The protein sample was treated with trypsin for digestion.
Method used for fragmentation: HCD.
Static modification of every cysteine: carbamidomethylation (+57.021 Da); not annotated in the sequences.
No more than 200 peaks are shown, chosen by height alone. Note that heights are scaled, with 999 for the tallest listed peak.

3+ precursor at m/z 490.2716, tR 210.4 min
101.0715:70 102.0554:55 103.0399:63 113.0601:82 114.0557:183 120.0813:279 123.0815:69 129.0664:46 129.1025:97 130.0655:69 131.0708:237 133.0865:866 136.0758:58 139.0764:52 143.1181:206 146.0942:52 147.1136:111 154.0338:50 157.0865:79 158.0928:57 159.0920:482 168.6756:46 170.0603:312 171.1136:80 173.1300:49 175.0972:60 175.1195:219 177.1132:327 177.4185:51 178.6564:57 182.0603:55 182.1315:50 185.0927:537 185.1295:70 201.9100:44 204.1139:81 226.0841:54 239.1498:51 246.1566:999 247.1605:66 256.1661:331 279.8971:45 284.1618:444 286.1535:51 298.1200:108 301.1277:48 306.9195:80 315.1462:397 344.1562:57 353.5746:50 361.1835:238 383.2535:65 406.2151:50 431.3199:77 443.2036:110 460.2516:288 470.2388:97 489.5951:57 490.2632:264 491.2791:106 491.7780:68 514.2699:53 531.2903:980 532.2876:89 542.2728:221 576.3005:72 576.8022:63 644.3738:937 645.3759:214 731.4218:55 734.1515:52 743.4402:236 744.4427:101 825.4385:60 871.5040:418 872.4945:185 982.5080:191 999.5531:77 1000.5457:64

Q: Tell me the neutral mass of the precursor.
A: Take the m/z, subtract 1.00728, multiply what remains by 3, and you get 1467.793 Da.

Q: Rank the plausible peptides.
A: [Acetyl]-AAVWQQVLAVDAR (confidence 0.99)

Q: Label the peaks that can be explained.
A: 175.1195 (y1); 246.1566 (y2); 361.1835 (y3); 460.2516 (y4); 531.2903 (y5); 644.3738 (y6); 743.4402 (y7); 871.5040 (y8); 999.5531 (y9); 114.0557 (b1); 185.0927 (b2); 284.1618 (b3); 470.2388 (b4); 825.4385 (b7); 158.0928 (y1-NH3); 344.1562 (y3-NH3); 514.2699 (y5-NH3); 256.1661 (a3); 143.1181 (AV-CO internal); 171.1136 (AV internal); 185.1295 (LA internal); 286.1535 (VW internal); 315.1462 (WQ internal); 443.2036 (WQQ internal); 542.2728 (VWQQ internal); 101.0715 (immonium Q); 159.0920 (immonium W); 247.1605 (y2 iso1); 645.3759 (y6 iso1); 744.4427 (y7 iso1)